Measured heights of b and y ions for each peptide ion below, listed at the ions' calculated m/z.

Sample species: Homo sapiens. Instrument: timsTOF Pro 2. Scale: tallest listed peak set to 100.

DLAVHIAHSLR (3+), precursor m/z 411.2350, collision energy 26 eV
1) 583.331	100 = y_5
2) 696.415	99 = y_6
3) 375.235	52 = y_3
4) 256.651	50 = y_4++
5) 512.294	49 = y_4
6) 288.203	48 = y_2
7) 229.118	36 = b_2
8) 417.241	36 = y_7++
9) 466.775	16 = y_8++
10) 833.474	16 = y_7
11) 502.293	10 = y_9++

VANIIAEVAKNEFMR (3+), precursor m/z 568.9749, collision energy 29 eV
1) 597.800	100 = y_10++
2) 306.159	69 = y_2
3) 654.342	68 = y_11++
4) 497.761	66 = y_8++
5) 1123.556	62 = y_9
6) 767.906	59 = y_13++
7) 710.884	53 = y_12++
8) 1307.678	53 = y_11
9) 562.282	50 = y_9++
10) 412.708	42 = y_6++
11) 696.313	33 = y_5
12) 285.156	31 = b_3
13) 803.424	31 = y_14++
14) 1194.594	31 = y_10
15) 453.228	26 = y_3
16) 895.445	12 = y_7
17) 824.408	11 = y_6
18) 994.514	11 = y_8

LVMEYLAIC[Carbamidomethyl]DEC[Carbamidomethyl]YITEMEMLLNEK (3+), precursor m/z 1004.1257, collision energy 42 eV
1) 933.511	100 = b_8
2) 1039.433	93 = y_16++
3) 820.427	91 = b_7
4) 390.198	84 = y_3
5) 1007.490	84 = y_8
6) 616.366	81 = y_5
7) 747.407	75 = y_6
8) 636.306	63 = b_5
9) 749.390	55 = b_6
10) 473.243	52 = b_4
11) 876.450	42 = y_7
12) 1095.975	34 = y_17++
13) 1093.542	31 = b_9
14) 503.282	19 = y_4
15) 1237.580	15 = y_10
16) 1337.612	15 = b_11

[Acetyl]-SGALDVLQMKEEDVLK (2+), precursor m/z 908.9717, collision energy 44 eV
1) 486.219	100 = b_5
2) 585.288	62 = b_6
3) 258.108	43 = b_3
4) 371.193	38 = b_4
5) 991.513	27 = y_8
6) 1232.656	26 = y_10
7) 1119.571	26 = y_9
8) 698.372	26 = b_7
9) 732.377	24 = y_6
10) 474.292	19 = y_4
11) 359.265	16 = y_3
12) 860.472	13 = y_7
13) 1331.724	12 = y_11
14) 260.197	11 = y_2
15) 603.335	9 = y_5
16) 957.471	9 = b_9
17) 1446.751	8 = y_12
18) 1458.678	8 = b_13
19) 1214.609	7 = b_11
20) 187.071	6 = b_2
21) 1559.835	5 = y_13
22) 826.430	5 = b_8
23) 1343.651	4 = b_12
24) 1085.566	3 = b_10
25) 1670.831	2 = b_15
26) 1557.746	2 = b_14
27) 1687.894	1 = y_15

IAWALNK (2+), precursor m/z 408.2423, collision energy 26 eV
1) 374.240	100 = y_3
2) 445.277	84 = y_4
3) 261.156	67 = y_2
4) 702.393	48 = y_6
5) 631.356	45 = y_5

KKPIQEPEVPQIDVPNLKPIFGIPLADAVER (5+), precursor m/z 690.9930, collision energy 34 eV
1) 435.738	100 = y_8++
2) 870.468	74 = y_8
3) 773.415	72 = y_7
4) 1601.890	72 = b_14
5) 474.267	69 = y_4
6) 724.435	66 = b_6
7) 660.331	46 = y_6
8) 1187.642	43 = y_11
9) 403.230	41 = y_3
10) 694.401	41 = b_12++
11) 589.294	38 = y_5
12) 1049.599	34 = b_9
13) 525.303	20 = b_9++
14) 1027.586	18 = b_18++